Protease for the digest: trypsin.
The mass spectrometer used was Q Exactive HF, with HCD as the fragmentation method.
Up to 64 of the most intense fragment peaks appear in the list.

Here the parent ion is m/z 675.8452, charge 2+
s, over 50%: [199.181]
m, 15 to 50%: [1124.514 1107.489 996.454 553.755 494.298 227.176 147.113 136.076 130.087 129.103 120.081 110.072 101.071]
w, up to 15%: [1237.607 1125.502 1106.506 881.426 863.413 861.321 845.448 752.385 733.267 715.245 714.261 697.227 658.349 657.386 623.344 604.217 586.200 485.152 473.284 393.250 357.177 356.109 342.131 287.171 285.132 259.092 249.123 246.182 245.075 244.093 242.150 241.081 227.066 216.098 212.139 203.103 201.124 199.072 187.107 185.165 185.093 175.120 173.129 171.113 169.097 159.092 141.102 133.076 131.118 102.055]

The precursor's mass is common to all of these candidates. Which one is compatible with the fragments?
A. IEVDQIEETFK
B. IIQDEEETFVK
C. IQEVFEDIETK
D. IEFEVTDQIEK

B, namely IIQDEEETFVK. Matches (b and y ions) = 2 for A, 11 for B, 4 for C and 2 for D.

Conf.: 0.99
Ion assignments:
| m/z | ion |
|---|---|
| 101.071 | immonium Q |
| 102.055 | immonium E |
| 120.081 | immonium F |
| 129.103 | y1-18 |
| 130.087 | y1-17 |
| 147.113 | y1 |
| 199.181 | a2 |
| 216.098 | internal-QD-28 |
| 227.176 | b2 |
| 241.081 | internal-EE-18 |
| 242.150 | internal-IQ |
| 244.093 | internal-QD |
| 246.182 | y2 |
| 249.123 | internal-TF |
| 259.092 | internal-EE |
| 357.177 | internal-IQD |
| 393.250 | y3 |
| 494.298 | y4 |
| 553.755 | y9-18(2+) |
| 623.344 | y5 |
| 752.385 | y6 |
| 863.413 | y7-18 |
| 881.426 | y7 |
| 996.454 | y8 |
| 1106.506 | y9-18 |
| 1107.489 | y9-17 |
| 1124.514 | y9 |
| 1237.607 | y10 |